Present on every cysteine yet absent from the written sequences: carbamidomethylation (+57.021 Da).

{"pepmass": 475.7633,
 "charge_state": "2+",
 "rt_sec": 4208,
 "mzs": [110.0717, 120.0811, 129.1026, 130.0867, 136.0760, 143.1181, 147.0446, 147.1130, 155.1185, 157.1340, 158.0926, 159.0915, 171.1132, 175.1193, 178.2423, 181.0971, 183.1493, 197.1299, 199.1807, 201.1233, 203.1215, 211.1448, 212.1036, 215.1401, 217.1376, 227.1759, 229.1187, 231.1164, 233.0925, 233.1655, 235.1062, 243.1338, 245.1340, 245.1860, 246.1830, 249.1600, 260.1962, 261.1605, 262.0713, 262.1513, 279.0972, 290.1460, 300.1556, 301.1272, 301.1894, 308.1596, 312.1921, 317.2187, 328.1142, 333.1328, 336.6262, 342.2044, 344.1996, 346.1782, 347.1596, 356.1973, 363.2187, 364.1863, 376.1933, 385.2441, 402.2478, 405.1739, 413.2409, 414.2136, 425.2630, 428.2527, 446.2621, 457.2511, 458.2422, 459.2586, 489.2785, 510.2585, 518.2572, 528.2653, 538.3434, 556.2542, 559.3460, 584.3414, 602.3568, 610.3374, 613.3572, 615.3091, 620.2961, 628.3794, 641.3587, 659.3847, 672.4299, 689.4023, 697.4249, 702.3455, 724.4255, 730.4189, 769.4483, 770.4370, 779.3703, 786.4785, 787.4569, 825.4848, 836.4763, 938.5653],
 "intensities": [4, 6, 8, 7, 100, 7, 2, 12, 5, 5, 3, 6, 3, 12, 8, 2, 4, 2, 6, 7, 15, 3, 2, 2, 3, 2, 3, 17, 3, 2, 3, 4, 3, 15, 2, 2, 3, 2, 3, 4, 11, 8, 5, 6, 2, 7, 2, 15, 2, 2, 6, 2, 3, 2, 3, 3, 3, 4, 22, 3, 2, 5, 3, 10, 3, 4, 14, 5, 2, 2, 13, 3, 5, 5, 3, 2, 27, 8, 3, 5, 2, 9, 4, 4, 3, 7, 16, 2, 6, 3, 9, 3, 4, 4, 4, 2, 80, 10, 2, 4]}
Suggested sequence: YDLLEGIK (99%)
Elemental formula: C44H71N9O14; Calculated monoisotopic mass: 949.5120 Da; Error: -0.0 ppm; Explained intensity: 49%; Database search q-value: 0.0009; Protein's organism: Neomoorella thermoacetica; Neutral mass: 949.512 Da; Order not fixed by the main ion series: none
Fragment ions: 129.1026 (y1-H2O+) | 130.0867 (y1-NH3+) | 136.0760 (immonium Y) | 143.1181 (int(GI-CO)) | 147.1130 (y1+) | 171.1132 (int(GI)) | 199.1807 (int(LL-CO)) | 201.1233 (int(DL-CO)) | 215.1401 (int(LE-CO)) | 227.1759 (int(LL)) | 229.1187 (int(DL)) | 243.1338 (int(LE)) | 260.1962 (y2+) | 279.0972 (b2+) | 300.1556 (int(LEG)) | 317.2187 (y3+) | 342.2044 (int(DLL)) | 364.1863 (a3+) | 413.2409 (int(LLEG)) | 428.2527 (y4-H2O+) | 446.2621 (y4+) | 559.3460 (y5+) | 672.4299 (y6+) | 769.4483 (y7-H2O+) | 770.4370 (y7-NH3+) | 787.4569 (y7+)

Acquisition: Species: Moorella thermoacetica ATCC 39073. Sample conditions: strain: ATCC 39073. Digested with trypsin. Spectra from Orbitrap Fusion Lumos, fragmentation method HCD.